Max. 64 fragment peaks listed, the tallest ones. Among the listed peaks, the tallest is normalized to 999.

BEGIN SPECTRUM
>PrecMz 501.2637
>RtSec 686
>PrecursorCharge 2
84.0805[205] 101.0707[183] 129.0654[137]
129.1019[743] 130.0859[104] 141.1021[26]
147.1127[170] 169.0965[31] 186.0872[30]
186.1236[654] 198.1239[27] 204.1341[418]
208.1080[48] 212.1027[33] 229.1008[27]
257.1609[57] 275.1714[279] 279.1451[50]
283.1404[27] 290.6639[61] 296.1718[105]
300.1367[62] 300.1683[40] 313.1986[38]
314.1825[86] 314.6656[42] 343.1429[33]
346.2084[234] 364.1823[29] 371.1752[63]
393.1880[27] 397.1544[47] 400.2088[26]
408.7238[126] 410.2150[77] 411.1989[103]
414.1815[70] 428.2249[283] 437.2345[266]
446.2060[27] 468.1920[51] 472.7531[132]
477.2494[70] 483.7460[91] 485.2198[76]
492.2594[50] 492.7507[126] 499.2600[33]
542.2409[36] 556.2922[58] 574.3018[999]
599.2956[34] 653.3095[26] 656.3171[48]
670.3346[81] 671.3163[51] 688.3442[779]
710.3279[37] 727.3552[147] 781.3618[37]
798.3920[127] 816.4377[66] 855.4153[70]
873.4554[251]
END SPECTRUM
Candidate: GAGKNPMAAGK 0.99
Monoisotopic mass: 1000.5124 Da
Precursor mass error: +0.4 ppm
Matched intensity: 89%
Cleavages seen: 10 of 10
Protein match: Uncharacterized protein (TGME49_315610, A0A125YNL3)
Position in protein: 70-80
Protein's organism: Toxoplasma gondii
Neutral mass: 1000.513 Da
Order taken from the database: none
Identified fragments: 574.3018 is y6, 688.3442 is y7, 129.1019 is y1-H2O, 186.1236 is y2-H2O, 204.1341 is y2, 428.2249 is b5, 275.1714 is y3, 437.2345 is y9 2+, 873.4554 is y9, 346.2084 is y4, 84.0805 is Imm-K-NH3, 101.0707 is a2, 147.1127 is y1, 727.3552 is b8, 129.0654 is b2, 472.7531 is y10 2+, 798.3920 is b9, 492.7507 is p-NH3 2+, 408.7238 is y8 2+, 296.1718 is b4-H2O, 130.0859 is y1-NH3, 411.1989 is b5-NH3, 314.1825 is b4, 410.2150 is b5-H2O, 414.1815 is int NPMA, 477.2494 is y5, 855.4153 is b10, 816.4377 is y8, 371.1752 is int PMAA, 300.1367 is int PMA, 257.1609 is y3-H2O, 671.3163 is y7-NH3, 492.2594 is p-H2O 2+, 656.3171 is b7, 300.1683 is int GKN, 781.3618 is b9-NH3, 710.3279 is b8-NH3, 343.1429 is int NPM, 212.1027 is int NP, 186.0872 is b3, 364.1823 is b8 2+, 229.1008 is int PM, 400.2088 is y8-NH3 2+

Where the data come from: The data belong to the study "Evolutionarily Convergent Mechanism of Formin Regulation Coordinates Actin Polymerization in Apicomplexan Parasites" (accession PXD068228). The material is from Toxoplasma gondii ME49. The sample: strain: ME49; extract: in-gel tryptic digest. Enzymatic digestion was performed using trypsin. Acquisition was done on Orbitrap Eclipse.